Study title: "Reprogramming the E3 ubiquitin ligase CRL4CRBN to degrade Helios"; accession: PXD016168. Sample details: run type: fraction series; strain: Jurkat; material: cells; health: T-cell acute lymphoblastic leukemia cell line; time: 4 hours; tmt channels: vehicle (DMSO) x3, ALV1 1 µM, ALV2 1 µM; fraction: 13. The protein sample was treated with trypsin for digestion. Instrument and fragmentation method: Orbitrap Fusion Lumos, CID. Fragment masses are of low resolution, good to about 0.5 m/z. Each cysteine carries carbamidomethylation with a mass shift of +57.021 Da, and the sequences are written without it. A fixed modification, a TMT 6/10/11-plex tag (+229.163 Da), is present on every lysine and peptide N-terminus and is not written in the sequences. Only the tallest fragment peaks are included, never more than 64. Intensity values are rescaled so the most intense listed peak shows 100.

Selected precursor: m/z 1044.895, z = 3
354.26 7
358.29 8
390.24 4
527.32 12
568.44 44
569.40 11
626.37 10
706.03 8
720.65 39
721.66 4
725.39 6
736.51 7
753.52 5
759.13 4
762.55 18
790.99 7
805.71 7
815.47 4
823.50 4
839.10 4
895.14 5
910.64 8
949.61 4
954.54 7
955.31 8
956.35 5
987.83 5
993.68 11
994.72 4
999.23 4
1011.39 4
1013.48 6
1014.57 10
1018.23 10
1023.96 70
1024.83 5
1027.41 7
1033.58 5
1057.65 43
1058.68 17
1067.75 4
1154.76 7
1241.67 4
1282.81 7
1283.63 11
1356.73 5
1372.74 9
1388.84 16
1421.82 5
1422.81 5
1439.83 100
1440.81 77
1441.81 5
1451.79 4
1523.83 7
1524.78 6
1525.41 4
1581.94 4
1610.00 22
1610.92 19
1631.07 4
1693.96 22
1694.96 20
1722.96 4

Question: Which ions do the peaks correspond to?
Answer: 390.24 = y4; 527.32 = y5 +H; 626.37 = y6 +V; 725.39 = y7 +V; 954.54 = y9 +TQ; 1067.75 = y10 +L; 1241.67 = y12 +SS; 1439.83 = y14 +PT; 720.65 = y14²⁺; 1610.00 = y16 +GI; 1722.96 = y17 +I; 1283.63 = y25²⁺; 358.29 = b1 +Q; 568.44 = b3 +PI; 736.51 = b5 +PA; 823.50 = b6 +S; 910.64 = b7 +S; 1057.65 = b8 +M[+15.9949]; 1282.81 = b10 +PQ; 706.03 = b11²⁺ +Q; 1523.83 = b12 +I; 762.55 = b12²⁺; 1693.96 = b14 +GI; 1033.58 = b18²⁺; 1421.82 = y14-H2O; 1422.81 = y14-NH3; 569.40 = b3 M+1; 1058.68 = b8 M+1; 1440.81 = y14 M+1; 1524.78 = b12 M+1; 1610.92 = y16 M+1; 1694.96 = b14 M+1

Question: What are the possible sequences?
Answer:
#1 QPIPASSM[+15.9949]PQQIGIPTSSLTQVVHSAGR (0.99)

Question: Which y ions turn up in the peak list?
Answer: y4, y5, y6, y7, y9, y10, y12, y14, y16, y17 and y25.

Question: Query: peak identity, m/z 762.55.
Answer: That's b12²⁺ at m/z 762.55, in other words the first 12 residues (QPIPASSMPQQI), charge 2+.